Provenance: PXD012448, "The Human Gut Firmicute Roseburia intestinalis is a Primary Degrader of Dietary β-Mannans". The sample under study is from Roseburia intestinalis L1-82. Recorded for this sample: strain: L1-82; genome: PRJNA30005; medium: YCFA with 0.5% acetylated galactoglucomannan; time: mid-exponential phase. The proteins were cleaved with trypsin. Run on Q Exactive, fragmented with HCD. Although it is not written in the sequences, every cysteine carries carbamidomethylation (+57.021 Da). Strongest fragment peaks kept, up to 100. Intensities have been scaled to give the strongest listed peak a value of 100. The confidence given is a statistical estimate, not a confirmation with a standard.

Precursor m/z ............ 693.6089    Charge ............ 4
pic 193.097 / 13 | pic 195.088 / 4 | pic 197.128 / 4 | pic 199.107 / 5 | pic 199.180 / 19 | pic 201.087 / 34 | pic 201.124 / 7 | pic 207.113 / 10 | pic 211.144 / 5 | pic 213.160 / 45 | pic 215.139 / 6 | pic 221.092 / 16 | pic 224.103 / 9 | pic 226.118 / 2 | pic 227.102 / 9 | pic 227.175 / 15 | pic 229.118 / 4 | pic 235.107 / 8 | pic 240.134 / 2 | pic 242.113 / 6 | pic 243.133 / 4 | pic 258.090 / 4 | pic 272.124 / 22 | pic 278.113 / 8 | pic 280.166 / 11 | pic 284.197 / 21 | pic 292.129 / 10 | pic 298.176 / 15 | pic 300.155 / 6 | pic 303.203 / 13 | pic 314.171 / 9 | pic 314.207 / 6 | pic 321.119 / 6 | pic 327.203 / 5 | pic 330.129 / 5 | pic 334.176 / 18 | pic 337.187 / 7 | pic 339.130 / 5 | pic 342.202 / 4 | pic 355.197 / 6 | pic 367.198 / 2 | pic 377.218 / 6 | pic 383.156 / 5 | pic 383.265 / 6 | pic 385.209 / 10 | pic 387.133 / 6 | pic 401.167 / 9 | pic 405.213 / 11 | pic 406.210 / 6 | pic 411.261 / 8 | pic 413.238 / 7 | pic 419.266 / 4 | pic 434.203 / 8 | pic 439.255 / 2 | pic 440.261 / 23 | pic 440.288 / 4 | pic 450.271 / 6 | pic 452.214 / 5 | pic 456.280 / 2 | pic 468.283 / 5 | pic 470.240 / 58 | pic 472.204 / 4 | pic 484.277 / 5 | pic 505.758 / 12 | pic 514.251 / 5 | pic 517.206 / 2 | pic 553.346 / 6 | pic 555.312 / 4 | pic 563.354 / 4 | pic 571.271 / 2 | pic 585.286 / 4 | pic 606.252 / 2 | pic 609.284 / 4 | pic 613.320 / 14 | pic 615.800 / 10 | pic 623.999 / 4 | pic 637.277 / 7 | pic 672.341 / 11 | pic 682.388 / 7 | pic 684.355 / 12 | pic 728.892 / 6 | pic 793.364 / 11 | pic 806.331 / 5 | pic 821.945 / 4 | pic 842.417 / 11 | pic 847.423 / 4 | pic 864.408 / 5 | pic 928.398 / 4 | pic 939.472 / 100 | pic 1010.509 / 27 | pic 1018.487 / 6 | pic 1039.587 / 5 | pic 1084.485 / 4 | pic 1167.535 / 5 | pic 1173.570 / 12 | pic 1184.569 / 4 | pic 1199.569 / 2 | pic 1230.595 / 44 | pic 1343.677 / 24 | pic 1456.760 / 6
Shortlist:
1. VLAEAEAYNGPSLIIGYAPCELHGVK - secure, 99%
PTMs: only the fixed ones; Calculated mass: 2770.4000 Da; Precursor error: +2.3 ppm; Intensity explained: 79%; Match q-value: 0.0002; Organism: Roseburia intestinalis; Observed mass: 2770.406 Da; Residues whose order the peaks leave open: V1-L2, N9-G10, P11-L13, G24-K26
Peak identities: 193.10: internal-GY-CO, 195.09: internal-HG, 199.18: internal-LI-CO, 201.09: internal-AE, 201.12: internal-SL, 207.11: internal-AY-CO, 213.16: b2, 215.14: internal-EL-CO, 221.09: internal-GY, 224.10: internal-GPS-H2O, 227.18: internal-LI, 235.11: internal-AY, 242.11: internal-GPS, 243.13: internal-EL, 258.09: internal-PC, 272.12: internal-AEA, 278.11: internal-YN, 280.17: internal-PSL-H2O, 284.20: b3, 292.13: internal-GYA, 298.18: internal-PSL, 303.20: y3, 314.17: internal-LAE, 314.21: internal-SLI, 330.13: internal-EAE, 334.18: internal-IGY, 355.20: internal-GPSL, 385.21: internal-LAEA, 387.13: internal-PCE, 401.17: internal-AEAE, 405.21: internal-IGYA, 411.26: internal-PSLI, 413.24: b4, 440.26: y4, 456.28: a5, 470.24: y8++, 484.28: b5, 505.76: y9++, 553.35: y5, 613.32: b6, 615.80: y11++, 637.28: internal-PCELH, 672.34: y12++, 682.39: y6, 684.36: b7, 842.42: y7, 847.42: b8, 939.47: y8, 1010.51: y9, 1018.49: b10, 1173.57: y10, 1184.57: b12-H2O, 1230.60: y11, 1343.68: y12, 1456.76: y13